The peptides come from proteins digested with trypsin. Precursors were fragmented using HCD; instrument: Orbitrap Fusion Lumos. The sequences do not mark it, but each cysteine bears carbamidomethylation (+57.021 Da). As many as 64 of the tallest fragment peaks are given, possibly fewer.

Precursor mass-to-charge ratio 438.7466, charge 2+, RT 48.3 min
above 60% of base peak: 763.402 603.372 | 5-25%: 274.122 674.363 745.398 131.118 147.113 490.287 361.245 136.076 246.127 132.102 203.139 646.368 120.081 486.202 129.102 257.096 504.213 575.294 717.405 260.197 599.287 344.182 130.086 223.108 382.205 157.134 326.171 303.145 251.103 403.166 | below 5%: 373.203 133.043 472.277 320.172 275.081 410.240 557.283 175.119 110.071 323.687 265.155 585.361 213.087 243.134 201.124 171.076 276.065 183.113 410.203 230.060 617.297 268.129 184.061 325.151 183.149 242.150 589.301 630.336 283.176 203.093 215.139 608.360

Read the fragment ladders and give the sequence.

Precursor m/z 438.7466, charge 2+, neutral mass 875.479 Da.

From a start of water plus a proton (19.018), the y ions read from the C-terminal end:
y1 147.113: +128.095 = K
y2 260.197: +113.084 = L/I
y3 361.245: +101.048 = T
y4 490.287: +129.042 = E
y5 603.372: +113.085 = L/I
y6 763.402: +160.030 = C(+57.02)
Step from the last y ion to MH+: 113.08 = L/I

With a proton (1.007) as the starting point, the b ladder from the N-terminus reads:
b2 274.122: +273.115 = a gap that fits C(+57.02) + L/I, or S + W (order open)
b? 617.297: +343.175 = a gap, left open
MH+ minus water minus the last b ion: 241.18 = a gap that fits K + L/I (order open)

This spectrum was matched to ICIETIK, which has a computed mass of 875.479 Da. The ladders do not distinguish L from I.

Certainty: 0.99
Ions assigned:
y1-18	129.102
y1-17	130.086
immonium C(cam)	133.043
y1	147.113
int(TI)	215.139
int(IE)	243.134
a2	246.127
y2	260.197
b2	274.122
int(IET-18)	326.171
int(IET)	344.182
y3	361.245
y6-18^2	373.203
y6^2	382.205
int(CIE)	403.166
y4-18	472.277
y4	490.287
int(CIET)	504.213
y5-18	585.361
a5	589.301
b5-18	599.287
y5	603.372
b5	617.297
y6-18	745.398
y6	763.402